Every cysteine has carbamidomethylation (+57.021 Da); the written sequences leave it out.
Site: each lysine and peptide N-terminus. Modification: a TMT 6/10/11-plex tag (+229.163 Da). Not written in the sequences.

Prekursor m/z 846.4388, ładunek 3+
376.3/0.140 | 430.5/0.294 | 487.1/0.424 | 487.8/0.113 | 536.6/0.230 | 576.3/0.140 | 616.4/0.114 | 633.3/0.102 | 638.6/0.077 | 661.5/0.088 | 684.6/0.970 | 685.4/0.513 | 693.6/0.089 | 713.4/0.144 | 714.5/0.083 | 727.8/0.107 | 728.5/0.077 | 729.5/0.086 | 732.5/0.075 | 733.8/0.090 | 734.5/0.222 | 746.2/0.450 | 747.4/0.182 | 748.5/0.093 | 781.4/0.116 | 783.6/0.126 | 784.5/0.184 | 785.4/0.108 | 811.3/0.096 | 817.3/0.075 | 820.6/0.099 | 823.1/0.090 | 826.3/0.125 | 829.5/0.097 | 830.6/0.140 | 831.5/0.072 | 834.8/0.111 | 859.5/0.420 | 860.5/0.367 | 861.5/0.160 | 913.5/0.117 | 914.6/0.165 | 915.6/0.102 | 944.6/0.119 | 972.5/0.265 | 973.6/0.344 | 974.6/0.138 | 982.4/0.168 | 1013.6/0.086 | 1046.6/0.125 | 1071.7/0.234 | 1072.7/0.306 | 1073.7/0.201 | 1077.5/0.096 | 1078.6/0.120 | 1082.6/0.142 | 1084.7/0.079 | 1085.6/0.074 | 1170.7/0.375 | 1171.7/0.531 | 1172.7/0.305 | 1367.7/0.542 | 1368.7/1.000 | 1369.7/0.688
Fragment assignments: 576.3 -> y4, 713.4 -> y5, 784.5 -> y6, 913.5 -> y7, 1367.7 -> y11, 684.6 -> y11²⁺, 733.8 -> y12²⁺, 783.6 -> y13²⁺, 732.5 -> y18³⁺, 633.3 -> b3, 859.5 -> b5, 972.5 -> b6, 487.1 -> b6²⁺, 1071.7 -> b7, 1170.7 -> b8, 728.5 -> b4-H2O, 714.5 -> y5 M+1, 785.4 -> y6 M+1
Best hit: NCELLLVVPEEVEAHQSWR
Est. probability: 99%
Formula: C109[13C]4H178N29[15N]O34S
Theoretical neutral mass: 2536.2947 Da
Precursor mass error: -0.1 ppm
Cleavages seen: 10 of 18
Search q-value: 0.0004
Protein match: Josephin-1 (JOSD1, Q15040)
Observed mass: 2536.295 Da

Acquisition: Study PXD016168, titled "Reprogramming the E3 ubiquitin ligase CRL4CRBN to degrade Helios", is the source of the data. Sample species: Homo sapiens. Recorded for this sample: run type: fraction series; strain: Jurkat; material: cells; health: T-cell acute lymphoblastic leukemia cell line; time: 4 hours; tmt channels: vehicle (DMSO) x3, ALV1 1 µM, ALV2 1 µM; fraction: 23. Protease used: trypsin. Mass spectrometer Orbitrap Fusion Lumos, fragmentation CID. Fragment m/z values are accurate only to about 0.5.